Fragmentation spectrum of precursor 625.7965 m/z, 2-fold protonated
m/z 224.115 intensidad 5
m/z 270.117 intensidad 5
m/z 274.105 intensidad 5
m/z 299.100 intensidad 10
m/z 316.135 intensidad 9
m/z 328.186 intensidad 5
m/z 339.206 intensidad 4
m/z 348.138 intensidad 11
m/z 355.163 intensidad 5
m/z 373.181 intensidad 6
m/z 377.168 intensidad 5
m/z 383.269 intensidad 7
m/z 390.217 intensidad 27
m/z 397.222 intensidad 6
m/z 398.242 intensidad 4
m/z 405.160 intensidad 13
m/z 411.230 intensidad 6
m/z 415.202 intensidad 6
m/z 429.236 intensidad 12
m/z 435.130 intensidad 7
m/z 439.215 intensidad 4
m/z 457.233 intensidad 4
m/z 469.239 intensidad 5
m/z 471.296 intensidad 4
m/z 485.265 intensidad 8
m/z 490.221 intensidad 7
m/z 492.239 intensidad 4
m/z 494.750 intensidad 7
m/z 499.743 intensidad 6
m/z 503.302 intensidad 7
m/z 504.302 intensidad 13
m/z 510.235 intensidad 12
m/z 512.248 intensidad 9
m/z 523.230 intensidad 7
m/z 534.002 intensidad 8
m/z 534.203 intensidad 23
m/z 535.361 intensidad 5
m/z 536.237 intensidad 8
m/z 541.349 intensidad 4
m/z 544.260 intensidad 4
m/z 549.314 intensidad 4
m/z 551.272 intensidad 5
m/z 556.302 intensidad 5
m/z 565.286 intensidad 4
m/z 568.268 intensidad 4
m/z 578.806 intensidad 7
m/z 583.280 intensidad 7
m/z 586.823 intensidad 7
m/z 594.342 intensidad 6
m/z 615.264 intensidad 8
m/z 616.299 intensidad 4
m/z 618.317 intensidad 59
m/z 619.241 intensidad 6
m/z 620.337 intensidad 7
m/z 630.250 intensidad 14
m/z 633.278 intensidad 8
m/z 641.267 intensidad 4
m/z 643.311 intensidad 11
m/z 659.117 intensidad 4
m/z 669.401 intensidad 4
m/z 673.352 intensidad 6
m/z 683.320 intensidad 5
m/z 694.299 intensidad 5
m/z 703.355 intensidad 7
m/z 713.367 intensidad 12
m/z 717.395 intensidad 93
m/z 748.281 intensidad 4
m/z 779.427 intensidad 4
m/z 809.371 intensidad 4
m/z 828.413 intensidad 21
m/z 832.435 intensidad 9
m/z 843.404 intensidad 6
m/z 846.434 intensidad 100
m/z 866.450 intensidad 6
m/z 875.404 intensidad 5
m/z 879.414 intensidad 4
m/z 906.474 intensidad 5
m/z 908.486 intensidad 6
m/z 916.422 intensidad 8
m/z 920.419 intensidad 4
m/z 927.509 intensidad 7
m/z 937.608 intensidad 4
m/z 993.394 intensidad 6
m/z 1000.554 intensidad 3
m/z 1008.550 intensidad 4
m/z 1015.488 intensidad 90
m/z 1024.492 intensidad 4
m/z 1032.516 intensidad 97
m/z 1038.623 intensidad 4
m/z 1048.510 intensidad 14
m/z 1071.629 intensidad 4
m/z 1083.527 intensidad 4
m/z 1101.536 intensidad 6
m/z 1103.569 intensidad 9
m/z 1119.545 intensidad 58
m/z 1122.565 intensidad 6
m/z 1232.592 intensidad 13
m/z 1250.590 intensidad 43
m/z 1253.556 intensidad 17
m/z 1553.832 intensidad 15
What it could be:
#1 MSWEVDIWGK | 0.99
Mass error: -1.4 ppm | Cleavages seen: 7 of 9 | Observed mass: 1249.578 Da
Peaks accounted for: 390.22 is y(3); 503.30 is y(4); 618.32 is y(5); 717.40 is y(6); 846.43 is y(7); 1032.52 is y(8); 1119.55 is y(9); 405.16 is b(3); 534.20 is b(4); 633.28 is b(5); 373.18 is y(3)-NH3; 828.41 is y(7)-H2O; 415.20 is y(7)-NH3²⁺; 1015.49 is y(8)-NH3; 1101.54 is y(9)-H2O; 551.27 is y(9)-H2O²⁺; 615.26 is b(5)-H2O; 377.17 is a(3); 1250.59 is p; 328.19 is int. VDI; 457.23 is int. EVDI

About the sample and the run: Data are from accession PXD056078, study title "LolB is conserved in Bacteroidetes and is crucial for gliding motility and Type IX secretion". Sample species: Flavobacterium johnsoniae. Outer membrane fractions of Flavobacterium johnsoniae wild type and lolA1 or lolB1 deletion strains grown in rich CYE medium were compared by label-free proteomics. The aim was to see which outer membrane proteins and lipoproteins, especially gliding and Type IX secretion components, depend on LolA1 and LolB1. Proteolytic enzyme: trypsin. Acquisition was done on timsTOF Pro.